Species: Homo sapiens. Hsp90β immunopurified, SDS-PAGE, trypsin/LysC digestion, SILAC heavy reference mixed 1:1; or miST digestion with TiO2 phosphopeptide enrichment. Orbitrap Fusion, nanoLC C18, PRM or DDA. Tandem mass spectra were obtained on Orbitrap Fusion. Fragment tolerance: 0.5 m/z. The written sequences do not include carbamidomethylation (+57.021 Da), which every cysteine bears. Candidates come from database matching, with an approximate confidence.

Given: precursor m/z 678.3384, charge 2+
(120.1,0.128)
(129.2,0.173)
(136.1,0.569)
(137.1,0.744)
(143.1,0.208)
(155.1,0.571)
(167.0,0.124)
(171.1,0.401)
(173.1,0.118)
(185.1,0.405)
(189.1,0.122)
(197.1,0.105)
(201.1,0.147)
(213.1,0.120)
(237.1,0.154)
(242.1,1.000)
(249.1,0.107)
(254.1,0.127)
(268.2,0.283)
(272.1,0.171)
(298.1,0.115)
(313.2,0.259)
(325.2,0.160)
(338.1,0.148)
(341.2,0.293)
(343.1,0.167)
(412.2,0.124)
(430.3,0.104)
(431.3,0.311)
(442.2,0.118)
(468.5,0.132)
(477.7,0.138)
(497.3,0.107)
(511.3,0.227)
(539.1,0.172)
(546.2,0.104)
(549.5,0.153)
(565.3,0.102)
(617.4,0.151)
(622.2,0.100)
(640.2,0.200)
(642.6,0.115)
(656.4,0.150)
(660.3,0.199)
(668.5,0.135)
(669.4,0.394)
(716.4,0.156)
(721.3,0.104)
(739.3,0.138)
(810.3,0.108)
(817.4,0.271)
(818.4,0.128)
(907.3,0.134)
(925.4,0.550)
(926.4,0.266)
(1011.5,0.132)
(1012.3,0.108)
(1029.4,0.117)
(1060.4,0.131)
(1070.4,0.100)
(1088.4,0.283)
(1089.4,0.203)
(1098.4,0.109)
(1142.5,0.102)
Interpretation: AGESGHTVADYLK[Label:13C(6)15N(2)] [0.99]
Elemental formula: C52[13C]6H90N14[15N]2O21; Calculated monoisotopic mass: 1354.6608 Da; Share of listed intensity explained: 50%; Bonds covered: 11 of 12; Source protein: Dual specificity tyrosine-phosphorylation-regulated kinase 1A (DYRK1A, Q13627); Protein positions: 439-451; Precursor neutral mass: 1354.662 Da
Annotation:
155.1 → y1
268.2 → y2
431.3 → y3
546.2 → y4
617.4 → y5
716.4 → y6
817.4 → y7
477.7 → y8++
1011.5 → y9
1098.4 → y10
129.2 → b2
539.1 → b6
640.2 → b7
739.3 → b8
810.3 → b9
925.4 → b10
1088.4 → b11
137.1 → y1-H2O
622.2 → b7-H2O
721.3 → b8-H2O
907.3 → b10-H2O
1070.4 → b11-H2O
669.4 → parent-H2O++
136.1 → Y immonium
818.4 → y7 isotope
926.4 → b10 isotope
1012.3 → y9 isotope
1089.4 → b11 isotope